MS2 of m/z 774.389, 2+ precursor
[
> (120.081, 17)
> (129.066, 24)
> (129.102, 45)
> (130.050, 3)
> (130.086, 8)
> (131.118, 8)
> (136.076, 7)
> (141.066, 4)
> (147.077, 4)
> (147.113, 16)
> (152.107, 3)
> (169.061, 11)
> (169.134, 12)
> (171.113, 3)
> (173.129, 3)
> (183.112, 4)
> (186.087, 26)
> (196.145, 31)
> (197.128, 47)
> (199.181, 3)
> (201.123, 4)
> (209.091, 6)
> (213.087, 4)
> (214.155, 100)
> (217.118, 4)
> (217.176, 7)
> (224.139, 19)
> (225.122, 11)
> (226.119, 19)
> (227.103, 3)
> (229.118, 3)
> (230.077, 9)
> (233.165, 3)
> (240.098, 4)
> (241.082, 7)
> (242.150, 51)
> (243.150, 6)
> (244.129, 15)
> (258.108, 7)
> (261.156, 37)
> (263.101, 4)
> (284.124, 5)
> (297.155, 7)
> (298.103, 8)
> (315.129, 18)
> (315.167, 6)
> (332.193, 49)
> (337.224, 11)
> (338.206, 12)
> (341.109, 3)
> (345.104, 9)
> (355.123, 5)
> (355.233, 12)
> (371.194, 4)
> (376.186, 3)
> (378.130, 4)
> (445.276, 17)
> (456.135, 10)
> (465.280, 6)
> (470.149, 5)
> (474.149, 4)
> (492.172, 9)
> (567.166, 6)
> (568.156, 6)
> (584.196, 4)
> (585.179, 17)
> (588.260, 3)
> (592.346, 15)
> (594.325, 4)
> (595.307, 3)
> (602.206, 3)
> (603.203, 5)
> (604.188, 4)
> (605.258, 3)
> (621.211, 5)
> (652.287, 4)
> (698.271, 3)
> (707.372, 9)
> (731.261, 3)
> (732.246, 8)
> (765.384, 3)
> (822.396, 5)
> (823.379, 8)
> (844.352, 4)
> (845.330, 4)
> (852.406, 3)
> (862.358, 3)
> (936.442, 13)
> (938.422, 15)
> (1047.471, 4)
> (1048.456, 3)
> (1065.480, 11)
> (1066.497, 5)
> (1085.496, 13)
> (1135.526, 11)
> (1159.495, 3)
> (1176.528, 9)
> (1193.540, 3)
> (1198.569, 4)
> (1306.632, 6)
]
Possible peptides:
* QILQENDDFIANK, probability 99%
Modifications: none
Chemical formula: C67H106N18O24
Intensity explained: 60%
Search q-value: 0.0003
Protein: Triosephosphate isomerase (AA0117_g3524, A0A177D4S7)
Peak assignments:
120.081: imm(F)
129.102: y1-H2O
130.086: y1-NH3
147.113: y1
186.087: internal-AN
214.155: a2
224.139: b2-H2O
225.122: b2-NH3
230.077: internal-ND
240.098: internal-QE-H2O
242.150: b2
244.129: y2-NH3
258.108: internal-QE
261.156: y2
263.101: internal-DF
315.167: y3-NH3
332.193: y3
337.224: b3-H2O
338.206: b3-NH3
345.104: internal-NDD
355.233: b3
371.194: internal-LQE
376.186: internal-DFI
378.130: internal-DDF
445.276: y4
465.280: b4-H2O
474.149: internal-ENDD
492.172: internal-NDDF
592.346: y5
594.325: b5-H2O
595.307: b5-NH3
707.372: y6
765.384: precursor-H2O 2+
822.396: y7
936.442: y8
938.422: b8-H2O
1047.471: y9-H2O
1048.456: y9-NH3
1065.480: y9
1085.496: b9-H2O
1193.540: y10
1198.569: b10-H2O
1306.632: y11

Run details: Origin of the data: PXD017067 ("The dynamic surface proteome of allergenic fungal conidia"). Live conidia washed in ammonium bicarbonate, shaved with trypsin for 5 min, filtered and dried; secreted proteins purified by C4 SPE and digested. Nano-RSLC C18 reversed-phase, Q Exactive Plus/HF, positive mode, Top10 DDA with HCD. Proteins were proteolysed with trypsin.